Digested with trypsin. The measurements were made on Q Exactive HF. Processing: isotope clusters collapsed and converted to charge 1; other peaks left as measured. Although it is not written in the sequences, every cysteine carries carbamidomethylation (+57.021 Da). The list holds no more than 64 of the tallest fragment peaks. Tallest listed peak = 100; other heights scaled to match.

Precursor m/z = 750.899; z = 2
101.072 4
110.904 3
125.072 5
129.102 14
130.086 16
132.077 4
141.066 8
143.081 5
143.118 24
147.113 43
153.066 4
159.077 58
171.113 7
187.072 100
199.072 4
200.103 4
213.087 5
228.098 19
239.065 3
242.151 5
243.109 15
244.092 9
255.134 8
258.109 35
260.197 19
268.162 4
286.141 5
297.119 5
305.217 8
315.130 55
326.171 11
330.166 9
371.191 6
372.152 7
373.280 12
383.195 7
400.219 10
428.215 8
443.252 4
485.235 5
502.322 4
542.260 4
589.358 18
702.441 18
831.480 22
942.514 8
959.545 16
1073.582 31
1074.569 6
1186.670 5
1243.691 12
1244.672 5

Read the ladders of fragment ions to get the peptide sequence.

The precursor has m/z 750.899 and charge 2+, which gives a neutral mass of 1499.783 Da.

y series from the C-terminal end, starting value H2O + H+ (19.018):
y1 147.113: +128.095 = K
y2 260.197: +113.084 = L/I
y3 373.280: +113.083 = L/I
y4 502.322: +129.042 = E
y5 589.358: +87.036 = S
y6 702.441: +113.083 = L/I
y7 831.480: +129.039 = E
y8 959.545: +128.065 = Q
y9 1073.582: +114.037 = N
y10 1186.670: +113.088 = L/I
y11 1243.691: +57.021 = G
From the last y ion up to MH+: 257.10 = a gap that could be A + W, or C(+57.02) + P, or E + Q

From the N-terminus, the b series, with one proton (1.007) as its origin:
b? 187.072: +186.065 = a gap that could be W, or A + D, or E + G
b? 258.109: +71.037 = A
b? 315.130: +57.021 = G
b? 428.215: +113.085 = L/I
b? 542.260: +114.045 = N

The steps fix [186.065 Da]AGLNQELSELLK, where a mass stands for residues that they leave open. Any L could be I.

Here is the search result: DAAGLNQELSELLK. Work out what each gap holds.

186.065: DA, 186.064 by calculation
Its calculated mass is 1499.783 Da, and the precursor gives 1499.783.

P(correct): 99%
Marked peaks: 101.072 = imm(Q), 129.102 = y1-18, 130.086 = y1-17, 143.081 = internal AA, 143.118 = internal GL-28, 147.113 = y1, 159.077 = a2, 171.113 = internal GL, 187.072 = b2, 200.103 = internal AAG, 242.151 = internal AGL, 243.109 = internal NQ, 258.109 = b3, 260.197 = y2, 297.119 = b4-18, 315.130 = b4, 330.166 = internal ELS, 371.191 = internal QEL, 372.152 = internal NQE, 373.280 = y3, 400.219 = a5, 428.215 = b5, 443.252 = internal LSEL, 485.235 = internal LNQE, 502.322 = y4, 542.260 = b6, 589.358 = y5, 702.441 = y6, 831.480 = y7, 942.514 = y8-17, 959.545 = y8, 1073.582 = y9, 1186.670 = y10, 1243.691 = y11